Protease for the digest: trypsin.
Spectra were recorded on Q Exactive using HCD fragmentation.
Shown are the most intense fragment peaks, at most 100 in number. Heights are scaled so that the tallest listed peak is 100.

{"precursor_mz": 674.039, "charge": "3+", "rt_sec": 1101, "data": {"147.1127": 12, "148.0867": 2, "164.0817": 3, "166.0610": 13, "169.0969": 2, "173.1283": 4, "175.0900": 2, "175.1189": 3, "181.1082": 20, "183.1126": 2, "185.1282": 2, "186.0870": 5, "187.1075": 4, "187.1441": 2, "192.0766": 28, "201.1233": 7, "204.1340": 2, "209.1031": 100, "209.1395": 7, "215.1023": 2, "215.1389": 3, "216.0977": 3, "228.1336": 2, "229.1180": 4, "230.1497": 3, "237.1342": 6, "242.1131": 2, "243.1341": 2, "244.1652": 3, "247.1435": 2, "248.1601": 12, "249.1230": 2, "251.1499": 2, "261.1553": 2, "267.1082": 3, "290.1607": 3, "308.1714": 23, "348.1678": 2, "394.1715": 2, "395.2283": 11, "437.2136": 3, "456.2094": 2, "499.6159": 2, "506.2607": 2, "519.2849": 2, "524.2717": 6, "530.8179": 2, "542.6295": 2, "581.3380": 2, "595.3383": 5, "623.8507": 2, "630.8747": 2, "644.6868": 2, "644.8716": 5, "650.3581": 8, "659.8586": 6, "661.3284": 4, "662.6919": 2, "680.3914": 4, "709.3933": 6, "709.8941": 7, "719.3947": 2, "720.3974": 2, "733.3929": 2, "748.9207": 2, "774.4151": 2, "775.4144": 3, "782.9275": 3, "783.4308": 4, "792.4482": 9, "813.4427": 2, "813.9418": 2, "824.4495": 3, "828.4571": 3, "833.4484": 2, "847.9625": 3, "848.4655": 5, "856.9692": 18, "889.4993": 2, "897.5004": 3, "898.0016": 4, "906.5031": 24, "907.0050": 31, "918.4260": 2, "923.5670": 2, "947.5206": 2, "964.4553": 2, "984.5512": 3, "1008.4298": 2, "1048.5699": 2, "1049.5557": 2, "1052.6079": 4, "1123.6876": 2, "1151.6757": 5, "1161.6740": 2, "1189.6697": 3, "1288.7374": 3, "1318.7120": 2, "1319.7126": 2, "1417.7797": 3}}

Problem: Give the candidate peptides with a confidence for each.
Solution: AHVEGSTVVRPLLHEFTK
Estimated confidence: confident

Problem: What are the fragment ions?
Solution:
b2 209.10
y16²⁺+i 907.01
y16²⁺ 906.50
b3 308.17
a2 181.11
y15²⁺ 856.97
y2 248.16
y1 147.11
y3 395.23
y14²⁺ 792.45
y17³⁺ 650.36
int. HV-CO 209.14
int. TV 201.12
int. HV 237.13
y4 524.27
y15-H2O²⁺+i 848.47
int. TV-CO 173.13
y5 661.33
y16-H2O²⁺+i 898.00
int. VE 229.12
b13²⁺ 680.39
b3-H2O 290.16
y8 984.55
int. HE 267.11
y2-H2O 230.15
b4 437.21
y15-H2O²⁺ 847.96
y16-H2O²⁺ 897.50
int. FT 249.12
y4-H2O 506.26
y6 774.42
b15²⁺+i 813.94
int. LH 251.15
b14²⁺ 748.92
int. TV-H2O 183.11
b15²⁺ 813.44
b12²⁺ 623.85